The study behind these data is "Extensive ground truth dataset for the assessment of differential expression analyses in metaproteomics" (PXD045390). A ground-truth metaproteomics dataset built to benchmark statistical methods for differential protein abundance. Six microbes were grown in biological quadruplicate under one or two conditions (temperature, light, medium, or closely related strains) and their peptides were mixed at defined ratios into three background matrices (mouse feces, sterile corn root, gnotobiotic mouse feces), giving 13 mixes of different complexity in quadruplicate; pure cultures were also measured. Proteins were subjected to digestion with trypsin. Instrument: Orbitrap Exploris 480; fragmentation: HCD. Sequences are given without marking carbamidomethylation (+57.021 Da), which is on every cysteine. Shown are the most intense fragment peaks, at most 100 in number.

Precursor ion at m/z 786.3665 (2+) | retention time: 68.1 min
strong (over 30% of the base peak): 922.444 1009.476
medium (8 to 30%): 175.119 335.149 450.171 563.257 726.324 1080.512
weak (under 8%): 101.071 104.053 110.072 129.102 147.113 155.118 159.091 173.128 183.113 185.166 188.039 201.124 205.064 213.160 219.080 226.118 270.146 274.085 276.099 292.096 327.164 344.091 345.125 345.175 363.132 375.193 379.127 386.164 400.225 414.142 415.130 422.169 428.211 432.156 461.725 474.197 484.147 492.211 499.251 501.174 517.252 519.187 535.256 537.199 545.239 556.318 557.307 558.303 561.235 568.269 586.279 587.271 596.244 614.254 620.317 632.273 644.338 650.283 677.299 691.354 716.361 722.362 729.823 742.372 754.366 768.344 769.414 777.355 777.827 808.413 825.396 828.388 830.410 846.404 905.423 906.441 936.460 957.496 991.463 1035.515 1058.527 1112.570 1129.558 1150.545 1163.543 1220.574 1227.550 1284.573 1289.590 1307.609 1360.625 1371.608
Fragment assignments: y1 = 175.119, y2 = 335.149, y3 = 450.171, y5 = 726.324, y6 = 825.396, y7 = 922.444, y7(2+) = 461.725, y9 = 1080.512, y10 = 1227.550, y11 = 1284.573, y12 = 1371.608, y13(2+) = 729.823, b2 = 201.124, b4 = 345.175, b5 = 492.211, b6 = 563.257, b7 = 650.283, b9 = 846.404, b10 = 1009.476, y7-NH3 = 905.423, y11-CH4SO = 1220.574, y12-CH4SO = 1307.609, y12-H2O(2+) = 677.299, b2-H2O = 183.113, b3-H2O = 270.146, b4-H2O = 327.164, b5-CH4SO = 428.211, b5-H2O = 474.197, b6-CH4SO = 499.251, b6-H2O = 545.239, b7-CH4SO = 586.279, b7-H2O = 632.273, b9-H2O = 828.388, b10-H2O = 991.463, a2 = 173.128, a6 = 535.256, p-CH4SO(2+) = 754.366, p-H2O(2+) = 777.355, int. GM[Oxidation] = 205.064, int. M[Oxidation]A = 219.080, int. SGM[Oxidation]-H2O = 274.085, int. GM[Oxidation]A = 276.099, int. SGM[Oxidation] = 292.096, int. SGM[Oxidation]A = 363.132, int. SSGM[Oxidation] = 379.127, immonium M = 104.053
Sequence: LSSGM[Oxidation]ASPVYIDCR
Confidence in the match: 0.99
Next best: -
Elemental formula: C65H106N18O23S2
Theoretical neutral mass: 1570.7120 Da
Precursor mass error: +4.1 ppm
Explained intensity: 76%
Backbone bonds with an ion: 13 of 13
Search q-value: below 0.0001
Order taken from the database: none